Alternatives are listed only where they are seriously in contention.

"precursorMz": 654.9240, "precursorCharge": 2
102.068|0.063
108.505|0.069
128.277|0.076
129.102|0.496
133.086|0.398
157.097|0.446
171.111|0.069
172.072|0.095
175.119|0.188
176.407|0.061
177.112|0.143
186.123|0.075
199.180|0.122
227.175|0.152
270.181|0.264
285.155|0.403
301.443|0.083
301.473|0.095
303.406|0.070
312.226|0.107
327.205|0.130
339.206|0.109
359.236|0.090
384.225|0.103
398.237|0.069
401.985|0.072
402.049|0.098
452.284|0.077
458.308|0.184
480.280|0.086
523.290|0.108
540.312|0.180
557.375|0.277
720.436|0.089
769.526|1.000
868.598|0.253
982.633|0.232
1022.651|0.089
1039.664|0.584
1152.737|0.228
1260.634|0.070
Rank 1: (+43.01)-LLGNVIVVVLAR (tentative, 50%) or (+43.01)-LLGNVLVVVLAR (speculative, 35%)
Neutral mass: 1307.833 Da
Explained peaks, taking the likeliest candidate: 769.526 -> y7 | 1039.664 -> y10 | 129.102 -> a1 | 157.097 -> b1 | 285.155 -> internal-LGN | 557.375 -> y5 | 270.181 -> b2 | 868.598 -> y8 | 982.633 -> y9 | 1152.737 -> y11 | 175.119 -> y1 | 458.308 -> y4 | 540.312 -> b5 | 327.205 -> b3 | 523.290 -> b5-NH3 | 312.226 -> internal-VIV | 384.225 -> internal-LGNV | 172.072 -> internal-GN | 359.236 -> y3 | 1022.651 -> y10-NH3 | 171.111 -> internal-LG

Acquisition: Sample source (organism): Sus scrofa domesticus. Cleavage enzyme: trypsin. Measured on Q Exactive HF (HCD).